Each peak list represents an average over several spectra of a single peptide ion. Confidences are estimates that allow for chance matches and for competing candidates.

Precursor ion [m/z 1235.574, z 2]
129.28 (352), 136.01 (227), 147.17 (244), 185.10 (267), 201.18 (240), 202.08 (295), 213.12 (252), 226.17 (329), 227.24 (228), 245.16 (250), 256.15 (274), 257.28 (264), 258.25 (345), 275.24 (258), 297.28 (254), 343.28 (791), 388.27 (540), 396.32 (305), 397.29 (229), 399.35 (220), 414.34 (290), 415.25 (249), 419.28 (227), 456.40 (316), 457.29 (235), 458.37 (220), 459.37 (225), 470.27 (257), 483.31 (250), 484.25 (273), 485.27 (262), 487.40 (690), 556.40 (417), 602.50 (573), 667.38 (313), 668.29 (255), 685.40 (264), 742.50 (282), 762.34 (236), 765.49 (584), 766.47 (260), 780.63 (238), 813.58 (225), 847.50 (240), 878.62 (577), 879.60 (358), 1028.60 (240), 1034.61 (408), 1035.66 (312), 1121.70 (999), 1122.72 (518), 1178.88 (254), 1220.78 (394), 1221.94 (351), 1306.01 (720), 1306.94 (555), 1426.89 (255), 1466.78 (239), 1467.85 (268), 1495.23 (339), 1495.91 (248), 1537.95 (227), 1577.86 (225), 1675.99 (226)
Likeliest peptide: SNETANNDSADMVSGVLYDVLQK, 0.99
Modifications: none; Formula: C102H164N28O41S; Monoisotopic mass: 2469.1329 Da; Intensity explained: 45%; Cleavages seen: 13 of 22; Order not shown by the fragments: S1-N2, E3-S9, D11-M12, G15-V16
Labelled peaks: y10 (1121.70) | y4 (487.40) | y6 (765.49) | y7 (878.62) | y5 (602.50) | y3 (388.27) | y10 isotope (1122.72) | y9 (1034.61) | y11 (1220.78) | y7 isotope (879.60) | y11 isotope (1221.94) | y2-17 (258.25) | y9 isotope (1035.66) | b2 (202.08) | b4-18 (414.34) | y13 isotope (1467.85) | b2-17 (185.10) | y6 isotope (766.47) | y2 (275.24) | y4-17 (470.27) | y1 (147.17) | y13 (1466.78) | y14 (1537.95) | immonium Y (136.01)

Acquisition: Sample species: Zea mays. Frag. method: HCD. Fragments were measured at unit resolution, so match them within 0.5 m/z.